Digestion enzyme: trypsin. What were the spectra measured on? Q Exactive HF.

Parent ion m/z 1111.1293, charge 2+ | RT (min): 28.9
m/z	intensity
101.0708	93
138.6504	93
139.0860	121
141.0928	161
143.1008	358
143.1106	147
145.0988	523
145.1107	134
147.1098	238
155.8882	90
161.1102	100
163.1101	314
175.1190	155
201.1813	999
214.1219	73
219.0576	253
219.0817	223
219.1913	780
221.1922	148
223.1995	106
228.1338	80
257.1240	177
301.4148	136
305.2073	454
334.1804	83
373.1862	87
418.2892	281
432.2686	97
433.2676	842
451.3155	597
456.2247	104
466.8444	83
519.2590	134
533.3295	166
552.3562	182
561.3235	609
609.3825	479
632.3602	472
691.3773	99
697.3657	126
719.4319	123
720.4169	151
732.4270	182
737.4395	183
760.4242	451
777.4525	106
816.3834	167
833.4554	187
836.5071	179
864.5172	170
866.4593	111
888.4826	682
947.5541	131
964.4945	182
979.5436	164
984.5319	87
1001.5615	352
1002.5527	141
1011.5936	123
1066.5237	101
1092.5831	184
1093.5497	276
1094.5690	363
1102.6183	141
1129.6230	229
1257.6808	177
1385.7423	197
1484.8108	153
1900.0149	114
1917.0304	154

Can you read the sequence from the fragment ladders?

Precursor neutral mass is 2220.244 Da (m/z 1111.1293, charge state 2+).

y fragments, read from the C-terminus, starting with one water and one proton (19.018):
y1 451.3155: +432.2977 = K(+304.21)
y2 552.3562: +101.0407 = T
y3 609.3825: +57.0263 = G
y4 737.4395: +128.0570 = Q
y5 836.5071: +99.0676 = V
Step from the final y ion to the whole peptide (MH+): 1384.74 = a gap, left open

Reading the b ions from the N-terminus, with a proton (1.007) as the start:
b1 433.2676: +432.2603 = Q with the terminal +304.21
b2 561.3235: +128.0559 = Q
b3 632.3602: +71.0367 = A
b4 760.4242: +128.0640 = Q
b5 888.4826: +128.0584 = Q
b6 1001.5615: +113.0789 = L/I
b7 1129.6230: +128.0615 = Q
b8 1257.6808: +128.0578 = Q
b9 1385.7423: +128.0615 = Q
b10 1484.8108: +99.0685 = V

The sequence assigned to this spectrum is [iTRAQ8plex]-QQAQQLQQQVQGTK[iTRAQ8plex], and its computed mass is 2220.244 Da. The ladders do not distinguish L from I.

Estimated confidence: firm
Peak identities:
| m/z | ion |
|---|---|
| 451.3155 | y1 +K[iTRAQ8plex] |
| 552.3562 | y2 +T |
| 609.3825 | y3 +G |
| 737.4395 | y4 +Q |
| 836.5071 | y5 +V |
| 433.2676 | b1 +[iTRAQ8plex]-Q |
| 561.3235 | b2 +Q |
| 632.3602 | b3 +A |
| 760.4242 | b4 +Q |
| 888.4826 | b5 +Q |
| 1001.5615 | b6 +L |
| 1129.6230 | b7 +Q |
| 1257.6808 | b8 +Q |
| 1385.7423 | b9 +Q |
| 1484.8108 | b10 +V |
| 719.4319 | y4-H2O |
| 720.4169 | y4-NH3 |
| 947.5541 | y6-NH3 |
| 984.5319 | b6-NH3 |
| 533.3295 | a2 |
| 732.4270 | a4 |
| 1102.6183 | precursor-NH3++ |
| 228.1338 | internal QV |
| 257.1240 | internal QQ |
| 101.0708 | immonium Q |